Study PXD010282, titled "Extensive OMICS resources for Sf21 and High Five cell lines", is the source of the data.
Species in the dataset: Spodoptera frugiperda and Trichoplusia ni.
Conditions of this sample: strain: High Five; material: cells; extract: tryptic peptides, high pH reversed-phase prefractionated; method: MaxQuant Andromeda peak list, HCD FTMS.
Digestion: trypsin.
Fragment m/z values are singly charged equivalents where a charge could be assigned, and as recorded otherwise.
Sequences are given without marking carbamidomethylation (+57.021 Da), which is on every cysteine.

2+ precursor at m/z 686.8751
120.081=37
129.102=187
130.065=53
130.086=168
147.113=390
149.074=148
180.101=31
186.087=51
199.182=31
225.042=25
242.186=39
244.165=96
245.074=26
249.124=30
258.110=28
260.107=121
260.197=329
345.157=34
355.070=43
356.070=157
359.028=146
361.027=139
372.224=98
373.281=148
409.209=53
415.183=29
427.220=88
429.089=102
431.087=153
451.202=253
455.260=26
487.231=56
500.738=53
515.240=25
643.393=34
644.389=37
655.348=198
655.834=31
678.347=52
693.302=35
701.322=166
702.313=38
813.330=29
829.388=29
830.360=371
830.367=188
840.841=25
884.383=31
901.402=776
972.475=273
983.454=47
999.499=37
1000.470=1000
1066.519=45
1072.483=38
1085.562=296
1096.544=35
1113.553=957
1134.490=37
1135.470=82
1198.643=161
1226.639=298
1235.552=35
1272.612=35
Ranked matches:
  RQSDVDEAVLLK (confidence 0.99)
Modifications: none; Formula: C58H101N17O21; Error: -0.1 ppm; Matched intensity: 66%; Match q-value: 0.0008; Precursor neutral mass: 1371.736 Da
Peak identities:
1000.470,b(9)
1113.553,b(10)
901.402,b(8)
147.113,y(1)
260.197,y(2)
1226.639,b(11)
1085.562,a(10)
972.475,a(9)
451.202,b(8)^2+
830.367,b(7)
129.102,y(1)-18
130.086,y(1)-17
701.322,b(6)
1198.643,y(11)-18
373.281,y(3)
487.231,b(4)
500.738,b(9)^2+
242.186,y(2)-18
884.383,b(8)-17
415.183,internal-VDEA
813.330,b(7)-17